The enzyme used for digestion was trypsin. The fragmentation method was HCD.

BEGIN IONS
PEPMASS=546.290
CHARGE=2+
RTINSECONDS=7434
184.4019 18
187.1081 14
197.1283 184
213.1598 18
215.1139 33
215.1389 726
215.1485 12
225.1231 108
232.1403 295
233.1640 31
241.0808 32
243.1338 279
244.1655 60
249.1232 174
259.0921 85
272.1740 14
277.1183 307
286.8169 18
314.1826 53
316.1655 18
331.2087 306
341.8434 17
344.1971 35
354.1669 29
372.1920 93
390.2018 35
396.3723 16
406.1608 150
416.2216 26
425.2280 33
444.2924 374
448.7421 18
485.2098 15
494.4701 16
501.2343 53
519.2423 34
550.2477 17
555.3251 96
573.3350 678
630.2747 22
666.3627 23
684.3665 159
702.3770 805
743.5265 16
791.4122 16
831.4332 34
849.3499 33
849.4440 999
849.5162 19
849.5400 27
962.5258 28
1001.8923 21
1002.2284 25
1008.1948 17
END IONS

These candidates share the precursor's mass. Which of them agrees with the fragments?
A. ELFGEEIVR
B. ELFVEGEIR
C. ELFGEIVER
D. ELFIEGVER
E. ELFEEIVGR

Candidate E, ELFEEIVGR.

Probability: 99%
Fragment matches:
849.4440  y7
702.3770  y6
215.1389  a2
573.3350  y5
444.2924  y4
277.1183  int FE
331.2087  y3
232.1403  y2
243.1338  b2
249.1232  int FE-CO
684.3665  y6-H2O
406.1608  int FEE
225.1231  b2-H2O
555.3251  y5-H2O
372.1920  b3-H2O
259.0921  int EE
314.1826  y3-NH3
501.2343  b4-H2O
390.2018  b3
831.4332  y7-H2O
519.2423  b4
425.2280  y7(2+)
215.1139  y2-NH3
241.0808  int EE-H2O
962.5258  y8
416.2216  y7-H2O(2+)
630.2747  b5-H2O
213.1598  int IV